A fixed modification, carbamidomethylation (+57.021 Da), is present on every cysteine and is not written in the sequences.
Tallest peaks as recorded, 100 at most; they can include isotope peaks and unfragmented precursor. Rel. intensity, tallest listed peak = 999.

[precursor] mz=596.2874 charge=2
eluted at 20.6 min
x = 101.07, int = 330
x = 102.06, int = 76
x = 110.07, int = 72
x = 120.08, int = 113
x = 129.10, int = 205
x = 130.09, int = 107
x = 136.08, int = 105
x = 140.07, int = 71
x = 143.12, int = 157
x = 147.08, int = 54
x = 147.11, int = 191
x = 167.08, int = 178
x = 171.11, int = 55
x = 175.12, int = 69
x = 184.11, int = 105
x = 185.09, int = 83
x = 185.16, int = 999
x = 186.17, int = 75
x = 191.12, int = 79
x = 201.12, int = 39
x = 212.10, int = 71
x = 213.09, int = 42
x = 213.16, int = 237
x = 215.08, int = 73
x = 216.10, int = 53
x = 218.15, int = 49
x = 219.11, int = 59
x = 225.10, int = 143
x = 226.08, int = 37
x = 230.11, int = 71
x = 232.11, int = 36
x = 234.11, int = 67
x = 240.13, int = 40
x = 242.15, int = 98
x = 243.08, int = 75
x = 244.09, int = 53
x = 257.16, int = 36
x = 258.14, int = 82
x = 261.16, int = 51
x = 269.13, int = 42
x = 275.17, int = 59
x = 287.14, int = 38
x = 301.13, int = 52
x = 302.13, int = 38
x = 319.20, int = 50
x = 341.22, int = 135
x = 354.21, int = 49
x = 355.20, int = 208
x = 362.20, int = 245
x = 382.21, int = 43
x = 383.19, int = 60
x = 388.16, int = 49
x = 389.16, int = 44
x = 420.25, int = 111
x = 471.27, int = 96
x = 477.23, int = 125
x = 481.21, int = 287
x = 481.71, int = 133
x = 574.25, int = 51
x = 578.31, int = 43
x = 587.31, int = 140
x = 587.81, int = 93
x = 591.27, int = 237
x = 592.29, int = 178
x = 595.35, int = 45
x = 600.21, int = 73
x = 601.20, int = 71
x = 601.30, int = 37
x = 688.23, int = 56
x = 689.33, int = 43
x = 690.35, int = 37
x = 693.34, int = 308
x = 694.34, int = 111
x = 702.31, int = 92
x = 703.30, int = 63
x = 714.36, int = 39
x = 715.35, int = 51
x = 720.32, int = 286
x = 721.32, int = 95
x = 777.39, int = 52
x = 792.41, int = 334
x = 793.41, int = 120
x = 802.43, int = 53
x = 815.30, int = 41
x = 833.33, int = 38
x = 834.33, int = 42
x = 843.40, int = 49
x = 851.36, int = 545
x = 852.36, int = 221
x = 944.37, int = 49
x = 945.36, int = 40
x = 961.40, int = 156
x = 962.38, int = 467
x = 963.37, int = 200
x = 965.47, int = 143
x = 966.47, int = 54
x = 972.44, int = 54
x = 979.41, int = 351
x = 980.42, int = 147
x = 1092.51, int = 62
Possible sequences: {"VIQMENDSQK": "99%"}
Modified residues: none | Elemental formula: C48H82N14O19S | Matched intensity: 51% | Bond coverage: 9 of 9 | Neutral mass: 1190.560 Da
Interpreted peaks:
Q immonium 101.07
E immonium 102.06
y1-H2O 129.10
y1-NH3 130.09
y1 147.11
a2 185.16
a2 13C 186.17
b2 213.16
internal-SQ 216.10
internal-EN-H2O 226.08
internal-IQ 242.15
internal-EN 244.09
y2-H2O 257.16
y2-NH3 258.14
y2 275.17
y5-H2O^2 287.14
b3 341.22
y3 362.20
y4 477.23
y8-H2O^2 481.21
y8-H2O^2 13C 481.71
y5-NH3 574.25
y5 591.27
b5 601.30
y6-H2O 702.31
y6-NH3 703.30
y6 720.32
y6 13C 721.32
y7-NH3 834.33
y7 851.36
y7 13C 852.36
y8-H2O 961.40
y8 979.41
y8 13C 980.42
y9 1092.51

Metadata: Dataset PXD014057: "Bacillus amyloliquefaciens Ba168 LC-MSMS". The sample is from Bacillus amyloliquefaciens. Recorded for this sample: strain: Ba168 (CGMCC 6462); material: culture supernatant proteins; medium: inorganic nitrogen medium (glucose, ammonium sulfate); time: 72 h; extract: ammonium sulfate precipitate, tryptic digest. The enzyme used for digestion was trypsin. Acquisition was done on Q Exactive.